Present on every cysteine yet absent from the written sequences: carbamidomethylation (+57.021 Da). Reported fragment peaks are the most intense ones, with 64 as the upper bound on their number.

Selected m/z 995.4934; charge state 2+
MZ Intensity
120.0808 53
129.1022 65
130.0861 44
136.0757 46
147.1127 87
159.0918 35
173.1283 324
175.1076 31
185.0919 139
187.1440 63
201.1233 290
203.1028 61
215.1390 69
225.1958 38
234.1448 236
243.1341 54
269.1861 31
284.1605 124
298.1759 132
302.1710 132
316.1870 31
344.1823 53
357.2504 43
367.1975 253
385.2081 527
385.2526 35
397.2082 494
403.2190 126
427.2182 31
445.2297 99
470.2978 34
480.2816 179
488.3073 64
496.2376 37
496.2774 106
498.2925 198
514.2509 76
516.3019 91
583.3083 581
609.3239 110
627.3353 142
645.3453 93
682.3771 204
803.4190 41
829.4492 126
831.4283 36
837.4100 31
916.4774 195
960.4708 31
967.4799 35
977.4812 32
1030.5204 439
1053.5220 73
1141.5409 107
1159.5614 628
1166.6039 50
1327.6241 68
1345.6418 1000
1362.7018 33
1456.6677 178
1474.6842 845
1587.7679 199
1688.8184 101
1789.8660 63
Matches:
  SITTLEWENSFVSVYSK, firm
PTMs: none
Elemental formula: C91H136N20O30
Theoretical neutral mass: 1988.9731 Da
Precursor neutral mass: 1988.972 Da
Stretches of unproven order: S1-I2
Peak assignments: [(147.1127, "y1 +K"), (234.1448, "y2 +S"), (397.2082, "y3 +Y"), (496.2774, "y4 +V"), (583.3083, "y5 +S"), (682.3771, "y6 +V"), (829.4492, "y7 +F"), (916.4774, "y8 +S"), (1030.5204, "y9 +N"), (1159.5614, "y10 +E"), (1345.6418, "y11 +W"), (1474.6842, "y12 +E"), (1587.7679, "y13 +L"), (1688.8184, "y14 +T"), (1789.8660, "y15 +T"), (201.1233, "b2 +SI"), (302.1710, "b3 +T"), (403.2190, "b4 +T"), (516.3019, "b5 +L"), (645.3453, "b6 +E"), (831.4283, "b7 +W"), (960.4708, "b8 +E"), (129.1022, "y1-H2O"), (130.0861, "y1-NH3"), (1327.6241, "y11-H2O"), (1456.6677, "y12-H2O"), (284.1605, "b3-H2O"), (385.2081, "b4-H2O"), (498.2925, "b5-H2O"), (627.3353, "b6-H2O"), (173.1283, "a2"), (488.3073, "a5"), (175.1076, "internal TT-CO"), (185.0919, "internal TT-H2O"), (187.1440, "internal IT-CO"), (203.1028, "internal TT"), (215.1390, "internal IT"), (243.1341, "internal LE"), (298.1759, "internal ITT-H2O"), (316.1870, "internal ITT"), (344.1823, "internal TLE"), (445.2297, "internal TTLE"), (120.0808, "immonium F"), (136.0757, "immonium Y"), (159.0918, "immonium W")]

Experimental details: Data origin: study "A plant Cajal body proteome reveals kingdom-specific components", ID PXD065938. Sample source (organism): Nicotiana benthamiana. Recorded for this sample: material: leaf nuclear fractions and isolated Cajal bodies; extract: fluorescence-activated sorted nuclei and particles, crosslink reversed; method: label-free, Orbitrap Exploris 480, top20 HCD; pooled peak list. The proteins underwent trypsin digestion. Where isotope peaks gave a fragment's charge, it was converted to its singly charged m/z.